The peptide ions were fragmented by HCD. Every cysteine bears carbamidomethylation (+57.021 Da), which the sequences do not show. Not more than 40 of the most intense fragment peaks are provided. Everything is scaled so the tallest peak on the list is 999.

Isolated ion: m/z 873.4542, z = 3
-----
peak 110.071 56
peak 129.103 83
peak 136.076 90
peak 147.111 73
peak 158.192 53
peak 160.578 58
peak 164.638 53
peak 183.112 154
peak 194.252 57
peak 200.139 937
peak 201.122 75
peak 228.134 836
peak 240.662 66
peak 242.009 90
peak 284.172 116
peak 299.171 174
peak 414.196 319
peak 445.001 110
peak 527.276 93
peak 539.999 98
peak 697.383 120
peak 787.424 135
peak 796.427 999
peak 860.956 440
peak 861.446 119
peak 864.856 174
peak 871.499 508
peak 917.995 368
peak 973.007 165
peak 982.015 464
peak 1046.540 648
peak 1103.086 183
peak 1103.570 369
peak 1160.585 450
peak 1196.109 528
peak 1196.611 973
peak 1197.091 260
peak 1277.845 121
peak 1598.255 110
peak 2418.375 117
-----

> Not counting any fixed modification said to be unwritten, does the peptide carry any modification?
No, none.

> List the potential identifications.
NLADLEELEPTPGRPDPLTLYHK
Assignment confidence: near certain
Other contenders: none close

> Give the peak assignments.
- y1, 147.111
- y2, 284.172
- y7, 871.499
- y12++, 697.383
- y14++, 796.427
- y15++, 860.956
- y17++, 982.015
- y18++, 1046.540
- y19++, 1103.086
- y20++, 1160.585
- y21++, 1196.109
- b2, 228.134
- b3, 299.171
- b4, 414.196
- b5, 527.276
- y1-H2O, 129.103
- y14-H2O++, 787.424
- y17-H2O++, 973.007
- a2, 200.139
- imm H, 110.071
- imm Y, 136.076
- y21++ isotope, 1196.611

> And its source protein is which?
Menin (MEN1, O00255), residues 282 to 304.

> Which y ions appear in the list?
y1, y2, y7, y12, y14, y15, y17, y18, y19, y20 and y21.

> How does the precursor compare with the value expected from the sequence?
Against the calculated m/z of 873.4535, the error is +0.8 ppm.